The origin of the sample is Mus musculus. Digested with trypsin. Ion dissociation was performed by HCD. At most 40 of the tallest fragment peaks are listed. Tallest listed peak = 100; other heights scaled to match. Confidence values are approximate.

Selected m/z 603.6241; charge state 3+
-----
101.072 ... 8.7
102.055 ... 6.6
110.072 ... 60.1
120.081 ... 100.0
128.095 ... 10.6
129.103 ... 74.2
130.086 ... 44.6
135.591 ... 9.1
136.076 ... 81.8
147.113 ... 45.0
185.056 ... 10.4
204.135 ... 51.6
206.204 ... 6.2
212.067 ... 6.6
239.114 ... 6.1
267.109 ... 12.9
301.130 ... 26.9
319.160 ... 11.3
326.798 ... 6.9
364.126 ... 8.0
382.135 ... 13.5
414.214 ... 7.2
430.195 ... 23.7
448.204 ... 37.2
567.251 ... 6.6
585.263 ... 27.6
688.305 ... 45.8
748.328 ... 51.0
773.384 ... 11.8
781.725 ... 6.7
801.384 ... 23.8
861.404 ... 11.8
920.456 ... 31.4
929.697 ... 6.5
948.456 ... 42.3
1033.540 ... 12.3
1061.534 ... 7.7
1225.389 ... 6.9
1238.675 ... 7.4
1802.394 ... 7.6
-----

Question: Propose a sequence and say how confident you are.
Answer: DNSTRNIFIYHEDGK, very strong, 98%

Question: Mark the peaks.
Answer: 147.113 (y1), 204.135 (y2), 319.160 (y3), 448.204 (y4), 585.263 (y5), 748.328 (y6), 861.404 (y7), 688.305 (b6), 801.384 (b7), 948.456 (b8), 1061.534 (b9), 129.103 (y1-H2O), 130.086 (y1-NH3), 430.195 (y4-H2O), 567.251 (y5-H2O), 212.067 (b2-H2O), 920.456 (a8), 1033.540 (a9), 239.114 (internal HE-CO), 267.109 (internal HE), 301.130 (internal YH), 364.126 (internal HED-H2O), 382.135 (internal HED), 414.214 (internal IYH), 102.055 (immonium E), 110.072 (immonium H), 120.081 (immonium F), 136.076 (immonium Y)

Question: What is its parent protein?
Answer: ArfGAP with dual PH domains 1 (Adap1, E9PY16), residues 202 to 216.